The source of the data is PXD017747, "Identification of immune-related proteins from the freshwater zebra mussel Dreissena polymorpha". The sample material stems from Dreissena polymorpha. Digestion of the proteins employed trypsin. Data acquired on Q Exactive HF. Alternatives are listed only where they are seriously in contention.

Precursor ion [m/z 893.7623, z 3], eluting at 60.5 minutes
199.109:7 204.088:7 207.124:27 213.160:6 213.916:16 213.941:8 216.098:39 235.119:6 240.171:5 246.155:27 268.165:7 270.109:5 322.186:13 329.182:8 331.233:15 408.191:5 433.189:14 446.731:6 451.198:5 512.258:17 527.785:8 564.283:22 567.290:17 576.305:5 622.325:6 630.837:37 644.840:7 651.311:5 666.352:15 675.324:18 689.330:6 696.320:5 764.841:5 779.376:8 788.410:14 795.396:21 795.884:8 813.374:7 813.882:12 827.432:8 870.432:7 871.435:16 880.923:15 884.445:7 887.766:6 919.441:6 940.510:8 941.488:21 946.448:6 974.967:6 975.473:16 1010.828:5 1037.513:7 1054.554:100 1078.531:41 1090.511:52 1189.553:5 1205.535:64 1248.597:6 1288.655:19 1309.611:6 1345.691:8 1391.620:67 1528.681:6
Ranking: {"IADELREINPHWDGNMLYHEAR": "99%"}
PTMs: none; Chemical formula: C117H175N35O36S; Precursor error: -0.3 ppm
What each peak is:
- 207.124: int PH-CO
- 235.119: int PH
- 246.155: y2
- 512.258: y4
- 527.785: b9(2+)
- 567.290: b10-H2O(2+)
- 576.305: b10(2+)
- 644.840: b11(2+)
- 675.324: y5
- 696.320: y11(2+)
- 764.841: y12(2+)
- 788.410: y6
- 795.396: b13(2+)
- 813.374: y13(2+)
- 813.882: y13(2+) iso1
- 827.432: b7
- 880.923: b15(2+)
- 887.766: precursor-H2O(3+)
- 919.441: y7
- 940.510: b8
- 946.448: b16(2+)
- 1037.513: b9-NH3
- 1054.554: b9
- 1090.511: y9
- 1205.535: y10
- 1288.655: b11
- 1391.620: y11
- 1528.681: y12